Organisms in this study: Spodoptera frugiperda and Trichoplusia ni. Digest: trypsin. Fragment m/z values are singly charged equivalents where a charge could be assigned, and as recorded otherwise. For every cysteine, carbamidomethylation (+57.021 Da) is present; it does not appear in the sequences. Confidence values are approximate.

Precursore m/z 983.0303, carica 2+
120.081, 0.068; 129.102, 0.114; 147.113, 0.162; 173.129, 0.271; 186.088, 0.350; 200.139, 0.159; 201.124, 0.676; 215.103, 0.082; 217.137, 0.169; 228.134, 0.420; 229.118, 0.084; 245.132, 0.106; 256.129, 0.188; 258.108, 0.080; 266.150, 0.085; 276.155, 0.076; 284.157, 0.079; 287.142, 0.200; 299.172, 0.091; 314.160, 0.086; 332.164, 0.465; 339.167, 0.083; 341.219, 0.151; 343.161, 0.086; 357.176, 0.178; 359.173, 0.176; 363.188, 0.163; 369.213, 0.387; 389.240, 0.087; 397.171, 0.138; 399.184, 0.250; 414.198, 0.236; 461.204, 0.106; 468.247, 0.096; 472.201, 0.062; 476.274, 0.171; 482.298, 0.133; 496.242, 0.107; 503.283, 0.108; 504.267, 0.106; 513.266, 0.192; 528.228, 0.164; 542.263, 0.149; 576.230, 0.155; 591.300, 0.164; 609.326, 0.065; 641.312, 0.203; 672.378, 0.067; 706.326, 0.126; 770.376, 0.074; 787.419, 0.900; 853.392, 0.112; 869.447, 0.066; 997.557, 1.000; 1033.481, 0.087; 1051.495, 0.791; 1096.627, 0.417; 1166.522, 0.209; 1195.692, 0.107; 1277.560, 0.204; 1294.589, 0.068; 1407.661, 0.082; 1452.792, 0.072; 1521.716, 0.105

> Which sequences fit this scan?
ANLDVEQVVPLPSVDELK (very strong, 98%)

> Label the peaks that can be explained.
  997.56 y9
  787.42 y7
  1096.63 y10
  186.09 b2
  414.20 b4
  641.31 internal-PSVDEL
  513.27 b5
  357.18 internal-VEQ
  528.23 internal-PSVDE
  147.11 y1
  397.17 b4-NH3
  129.10 y1-H2O
  1195.69 y11
  496.24 b5-NH3
  504.27 y4
  299.17 b3
  389.24 y3
  343.16 internal-NLD
  339.17 internal-VEQ-H2O
  1452.79 y13
  609.33 internal-PLPSVD
  472.20 internal-DVEQ

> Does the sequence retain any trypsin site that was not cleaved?
Zero.

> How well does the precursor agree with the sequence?
Expected m/z 983.0306; deviation -0.3 ppm.